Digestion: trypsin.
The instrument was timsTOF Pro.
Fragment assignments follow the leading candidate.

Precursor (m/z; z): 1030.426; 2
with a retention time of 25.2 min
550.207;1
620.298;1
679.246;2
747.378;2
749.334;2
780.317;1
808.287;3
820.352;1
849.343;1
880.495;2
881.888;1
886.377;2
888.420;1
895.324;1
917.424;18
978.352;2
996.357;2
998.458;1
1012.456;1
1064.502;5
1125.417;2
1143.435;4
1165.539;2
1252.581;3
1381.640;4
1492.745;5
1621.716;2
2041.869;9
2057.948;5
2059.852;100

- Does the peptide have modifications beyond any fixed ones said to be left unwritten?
  The answer is yes: oxidation on M1.

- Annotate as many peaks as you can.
  620.298 is y5, 749.334 is y6 +E, 820.352 is y7 +A, 917.424 is y8 +P, 1064.502 is y9 +F, 1165.539 is y10 +T, 1252.581 is y11 +S, 1381.640 is y12 +E, 550.207 is b4, 679.246 is b5 +E, 808.287 is b6 +E, 895.324 is b7 +S, 996.357 is b8 +T, 1143.435 is b9 +F, 978.352 is b8-H2O, 1125.417 is b9-H2O, 2059.852 is parent

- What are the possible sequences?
  M[+15.9949]TDWEESTFPAEDQETK (99%)

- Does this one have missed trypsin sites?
  The peptide contains none.

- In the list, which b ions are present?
  b4, b5, b6, b7, b8 and b9.

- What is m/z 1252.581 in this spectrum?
  The peak at m/z 1252.581 belongs to y11, i.e. the last 11 residues (STFPAEDQETK), charge 1+.